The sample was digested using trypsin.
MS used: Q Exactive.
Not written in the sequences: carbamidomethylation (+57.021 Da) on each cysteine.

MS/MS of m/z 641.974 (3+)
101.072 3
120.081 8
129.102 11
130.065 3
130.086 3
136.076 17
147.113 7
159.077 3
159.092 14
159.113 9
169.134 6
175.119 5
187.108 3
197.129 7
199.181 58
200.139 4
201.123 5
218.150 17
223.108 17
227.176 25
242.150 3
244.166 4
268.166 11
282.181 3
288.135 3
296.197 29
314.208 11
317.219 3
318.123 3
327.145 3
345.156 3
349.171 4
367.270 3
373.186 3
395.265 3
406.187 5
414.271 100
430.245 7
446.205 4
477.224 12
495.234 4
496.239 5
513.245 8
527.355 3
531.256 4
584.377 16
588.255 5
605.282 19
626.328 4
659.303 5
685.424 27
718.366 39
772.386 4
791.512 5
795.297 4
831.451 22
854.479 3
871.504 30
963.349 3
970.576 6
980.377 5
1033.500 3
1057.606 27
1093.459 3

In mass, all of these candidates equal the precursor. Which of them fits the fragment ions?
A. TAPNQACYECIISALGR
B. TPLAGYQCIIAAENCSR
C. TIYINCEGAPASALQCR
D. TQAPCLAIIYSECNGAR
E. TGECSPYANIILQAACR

Answer: E
The b and y ion matches total 1 for A, 2 for B, 1 for C, 1 for D and 10 for E.

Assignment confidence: secure, 99%
Assignments: 101.07 (Q immonium) | 136.08 (Y immonium) | 159.08 (b(2)) | 175.12 (y(1)) | 318.12 (y(2)-NH3) | 406.19 (y(3)) | 446.21 (int(PYAN)) | 477.22 (y(4)) | 588.26 (y(5)-NH3) | 605.28 (y(5)) | 718.37 (y(6)) | 795.30 (b(7)) | 831.45 (y(7)) | 963.35 (b(9)-NH3) | 980.38 (b(9)) | 1093.46 (b(10))
Likely interfering peptide: IISVWTGIPVAK/2 at m/z 642.39, with 147.11 (y(1)) | 218.15 (y(2)) | 227.18 (b(2)) | 314.21 (b(3)) | 317.22 (y(3)) | 414.27 (y(4)) | 527.36 (y(5)) | 584.38 (y(6)) | 685.42 (y(7)) | 871.50 (y(8)) | 970.58 (y(9)) | 1057.61 (y(10))